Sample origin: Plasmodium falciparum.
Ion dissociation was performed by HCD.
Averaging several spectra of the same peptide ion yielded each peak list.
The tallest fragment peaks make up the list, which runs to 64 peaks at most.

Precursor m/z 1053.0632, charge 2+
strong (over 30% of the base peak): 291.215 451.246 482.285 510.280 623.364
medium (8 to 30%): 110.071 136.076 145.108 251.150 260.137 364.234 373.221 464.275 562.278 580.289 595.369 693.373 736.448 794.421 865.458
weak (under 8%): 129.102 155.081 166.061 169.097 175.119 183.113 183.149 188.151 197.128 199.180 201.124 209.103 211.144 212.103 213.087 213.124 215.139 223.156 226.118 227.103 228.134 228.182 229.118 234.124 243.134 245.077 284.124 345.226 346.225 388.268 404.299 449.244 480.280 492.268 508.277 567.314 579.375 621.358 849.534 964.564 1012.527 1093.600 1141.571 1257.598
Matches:
* (itraq4)-DLHIILDEFATLEC(cam)K(itraq4) (secure)
Modified residues: an iTRAQ 4-plex tag on the N-terminus, carbamidomethylation on C14 and an iTRAQ 4-plex tag on K15
Formula: C89[13C]6H153N21[15N]2O28S
Theoretical neutral mass: 2104.1118 Da
Share of listed intensity explained: 80%
Cleavages seen: 14 of 14
Fragment assignments: 510.280: b3; 482.285: a3; 623.364: b4; 451.246: y2; 291.215: y1; 580.289: y3; 373.221: b2; 736.448: b5; 110.071: imm H; 794.421: y5; 251.150: internal LH; 693.373: y4; 260.137: b1; 595.369: a4; 865.458: y6; 364.234: internal LHI; 562.278: y3-H2O; 145.108: intact tag; 223.156: internal LH-CO; 1012.527: y7; 964.564: b7; 1141.571: y8; 849.534: b6; 345.226: a2; 201.124: internal LD-CO; 215.139: internal TL; 492.268: b3-H2O; 243.134: internal LE; 245.077: internal DE; 197.128: internal TL-H2O; 229.118: internal LD; 1093.600: b8